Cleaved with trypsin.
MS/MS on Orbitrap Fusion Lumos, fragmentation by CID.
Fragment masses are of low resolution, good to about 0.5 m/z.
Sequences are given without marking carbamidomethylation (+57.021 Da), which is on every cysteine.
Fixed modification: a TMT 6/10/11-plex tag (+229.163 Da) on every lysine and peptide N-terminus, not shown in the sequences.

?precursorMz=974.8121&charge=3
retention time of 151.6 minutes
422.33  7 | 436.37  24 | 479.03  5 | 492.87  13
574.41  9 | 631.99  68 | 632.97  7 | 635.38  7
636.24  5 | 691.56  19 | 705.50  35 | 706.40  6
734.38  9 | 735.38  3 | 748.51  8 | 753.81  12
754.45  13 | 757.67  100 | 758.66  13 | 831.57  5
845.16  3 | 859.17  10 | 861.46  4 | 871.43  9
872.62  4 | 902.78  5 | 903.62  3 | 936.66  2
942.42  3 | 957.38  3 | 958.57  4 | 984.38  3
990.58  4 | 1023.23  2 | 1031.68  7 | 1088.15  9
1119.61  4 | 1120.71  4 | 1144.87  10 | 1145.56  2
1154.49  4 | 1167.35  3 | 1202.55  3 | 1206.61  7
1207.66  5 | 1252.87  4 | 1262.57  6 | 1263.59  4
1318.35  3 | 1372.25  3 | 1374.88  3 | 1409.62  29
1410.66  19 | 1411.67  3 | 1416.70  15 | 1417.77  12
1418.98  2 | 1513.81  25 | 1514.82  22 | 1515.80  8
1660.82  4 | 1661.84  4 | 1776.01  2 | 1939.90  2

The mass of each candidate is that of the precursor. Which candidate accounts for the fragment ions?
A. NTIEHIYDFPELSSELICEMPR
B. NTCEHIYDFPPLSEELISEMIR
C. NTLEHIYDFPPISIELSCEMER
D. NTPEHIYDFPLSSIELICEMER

Option B. Matched b and y ion counts: 1 for A, 30 for B, 1 for C and 1 for D.

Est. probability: 99%
Matched peaks: y5 635.38, y6 +I 748.51, y7 +L 861.46, y8 +E 990.58, y9 +E 1119.61, y10 +S 1206.61, y12 +PL 1416.70, y13 +P 1513.81, y13(2+) 757.67, y14 +F 1660.82, y15 +D 1776.01, b4 734.38, b5 +H 871.43, b5(2+) 436.37, b6 +I 984.38, b6(2+) 492.87, b7(2+) +Y 574.41, b8 +D 1262.57, b8(2+) 631.99, b9 +F 1409.62, b9(2+) 705.50, b10(2+) +P 753.81, b12(2+) +PL 859.17, b15(2+) +SEE 1031.68, b16(2+) +L 1088.15, b17(2+) +I 1144.87, b19(2+) +SE 1252.87, b20(2+) +M 1318.35, b21(2+) +I 1374.88, b4 13C 735.38, b5 13C 872.62, y10 13C 1207.66, b8 13C 1263.59, b9 13C 1410.66, y12 13C 1417.77, y13 13C 1514.82, y14 13C 1661.84